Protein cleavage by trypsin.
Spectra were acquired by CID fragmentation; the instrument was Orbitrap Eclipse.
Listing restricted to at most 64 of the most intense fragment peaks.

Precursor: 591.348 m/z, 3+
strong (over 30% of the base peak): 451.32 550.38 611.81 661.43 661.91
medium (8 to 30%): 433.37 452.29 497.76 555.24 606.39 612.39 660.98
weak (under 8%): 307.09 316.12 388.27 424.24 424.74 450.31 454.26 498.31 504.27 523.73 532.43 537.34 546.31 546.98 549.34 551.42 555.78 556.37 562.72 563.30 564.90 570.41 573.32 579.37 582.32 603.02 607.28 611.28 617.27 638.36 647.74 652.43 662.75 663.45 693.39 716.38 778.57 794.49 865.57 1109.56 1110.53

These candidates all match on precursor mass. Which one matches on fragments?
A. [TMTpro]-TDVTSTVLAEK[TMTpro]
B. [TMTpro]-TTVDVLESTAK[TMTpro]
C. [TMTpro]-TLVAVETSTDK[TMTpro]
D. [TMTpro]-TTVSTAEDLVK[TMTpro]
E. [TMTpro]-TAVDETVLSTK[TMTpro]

Result: D, [TMTpro]-TTVSTAEDLVK[TMTpro]. b and y ions that find a matching peak: 1 for A, 2 for B, 1 for C, 7 for D and 1 for E.

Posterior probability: 99%
Peak assignments:
451.32: y1 +K[TMTpro]
550.38: y2 +V
663.45: y3 +L
454.26: y5 2+ +ED
606.39: b3 +[TMTpro]-TTV
693.39: b4 +S
794.49: b5 +T
1109.56: b8 +AED